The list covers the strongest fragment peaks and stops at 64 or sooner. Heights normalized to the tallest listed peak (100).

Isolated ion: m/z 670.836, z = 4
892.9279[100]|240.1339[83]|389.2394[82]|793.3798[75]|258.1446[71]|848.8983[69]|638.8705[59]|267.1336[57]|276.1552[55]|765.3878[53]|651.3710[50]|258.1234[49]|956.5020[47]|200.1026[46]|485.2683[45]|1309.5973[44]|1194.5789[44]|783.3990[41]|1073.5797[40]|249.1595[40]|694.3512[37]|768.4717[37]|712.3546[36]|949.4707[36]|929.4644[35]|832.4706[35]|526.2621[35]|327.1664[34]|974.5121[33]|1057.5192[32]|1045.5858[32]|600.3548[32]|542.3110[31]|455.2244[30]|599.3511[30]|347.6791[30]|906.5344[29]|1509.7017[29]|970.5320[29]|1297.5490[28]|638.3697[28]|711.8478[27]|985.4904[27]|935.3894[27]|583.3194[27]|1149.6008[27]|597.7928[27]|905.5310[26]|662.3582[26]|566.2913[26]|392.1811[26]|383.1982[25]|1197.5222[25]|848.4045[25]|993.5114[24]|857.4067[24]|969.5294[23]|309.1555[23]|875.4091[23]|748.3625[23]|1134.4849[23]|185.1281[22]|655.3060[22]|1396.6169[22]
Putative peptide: EKPTQQALAQYLDHQYDYVLEK (99%)
Mods: none
Chemical formula: C121H182N30O39
Monoisotopic mass: 2679.3180 Da
Share of listed intensity explained: 57%
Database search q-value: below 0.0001
Neutral mass: 2679.315 Da
Order not shown by the fragments: E1-K2, P3-A7, Y16-D17, Y18-V19, E21-K22
Peak identities: 276.1552 = y_2, 389.2394 = y_3, 651.3710 = y_5, 929.4644 = y_7, 1057.5192 = y_8, 1194.5789 = y_9, 597.7928 = y_9^2, 1309.5973 = y_10, 655.3060 = y_10^2, 711.8478 = y_11^2, 793.3798 = y_12^2, 857.4067 = y_13^2, 892.9279 = y_14^2, 949.4707 = y_15^2, 258.1446 = b_2, 783.3990 = b_7, 848.4045 = y_13-18^2, 848.8983 = y_13-17^2, 240.1339 = b_2-18, 566.2913 = b_5-18, 694.3512 = b_6-18, 347.6791 = b_6-18^2, 765.3878 = b_7-18, 383.1982 = b_7-18^2, 185.1281 = int. AL, 200.1026 = int. QA, 309.1555 = int. PTQ-18, 327.1664 = int. PTQ, 392.1811 = int. YLD, 455.2244 = int. PTQQ, 526.2621 = int. PTQQA, 712.3546 = y_11^2 iso1

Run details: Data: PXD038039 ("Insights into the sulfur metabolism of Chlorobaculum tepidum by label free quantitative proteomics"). Source species: Chlorobaculum tepidum TLS. Sample conditions: material: whole cell lysate; time: 40 hours post incubation. The peptides come from proteins digested with trypsin. The fragments were produced by HCD.